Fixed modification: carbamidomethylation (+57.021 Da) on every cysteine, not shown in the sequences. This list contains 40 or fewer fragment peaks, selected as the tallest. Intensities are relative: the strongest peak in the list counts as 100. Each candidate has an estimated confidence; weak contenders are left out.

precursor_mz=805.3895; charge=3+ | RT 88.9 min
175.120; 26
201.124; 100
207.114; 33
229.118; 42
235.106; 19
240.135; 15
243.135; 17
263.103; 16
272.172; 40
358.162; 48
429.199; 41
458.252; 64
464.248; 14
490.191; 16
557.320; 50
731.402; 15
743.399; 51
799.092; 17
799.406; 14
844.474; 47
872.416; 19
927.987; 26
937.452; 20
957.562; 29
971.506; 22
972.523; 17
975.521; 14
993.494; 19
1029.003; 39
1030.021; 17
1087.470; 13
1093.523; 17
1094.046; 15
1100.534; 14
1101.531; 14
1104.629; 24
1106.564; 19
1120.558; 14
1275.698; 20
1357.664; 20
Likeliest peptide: DLEALEEEKEQEDLWVWPR
Posterior probability: 0.99
PTMs: none
Chemical formula: C108H160N26O37
Calculated mass: 2413.1438 Da
Share of listed intensity explained: 57%
Neutral mass: 2413.147 Da
Order taken from the database: D1-L2, L5-E6, E7-K9, E10-E12, D13-L14
Fragment matches:
175.120; 26 (y1)
201.124; 100 (a2)
207.114; 33 (unassigned)
229.118; 42 (b2)
235.106; 19 (unassigned)
240.135; 15 (unassigned)
243.135; 17 (int. LE)
263.103; 16 (unassigned)
272.172; 40 (y2)
358.162; 48 (b3)
429.199; 41 (b4)
458.252; 64 (y3)
464.248; 14 (unassigned)
490.191; 16 (unassigned)
557.320; 50 (y4)
731.402; 15 (unassigned)
743.399; 51 (y5)
799.092; 17 (unassigned)
799.406; 14 (unassigned)
844.474; 47 (unassigned)
872.416; 19 (y13^2+)
927.987; 26 (unassigned)
937.452; 20 (unassigned)
957.562; 29 (unassigned)
971.506; 22 (y7)
972.523; 17 (unassigned)
975.521; 14 (unassigned)
993.494; 19 (y15^2+)
1029.003; 39 (y16^2+)
1030.021; 17 (unassigned)
1087.470; 13 (unassigned)
1093.523; 17 (y17^2+)
1094.046; 15 (unassigned)
1100.534; 14 (unassigned)
1101.531; 14 (unassigned)
1104.629; 24 (unassigned)
1106.564; 19 (unassigned)
1120.558; 14 (unassigned)
1275.698; 20 (unassigned)
1357.664; 20 (y10)

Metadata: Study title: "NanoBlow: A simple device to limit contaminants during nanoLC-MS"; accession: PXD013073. Sampled organism(s): Mus musculus. The study tests a simple gas-curtain device (NanoBlow) that keeps contaminant ions out of the mass spectrometer inlet during nanoLC-MS. A mouse brain tryptic digest was injected repeatedly at two peptide loads to follow contaminant build-up and peptide identifications over many injections. Recorded for this sample: material: brain tryptic digest; dose: 100 ng peptide injected. The protease here was trypsin. Spectra were recorded on Q Exactive using HCD fragmentation.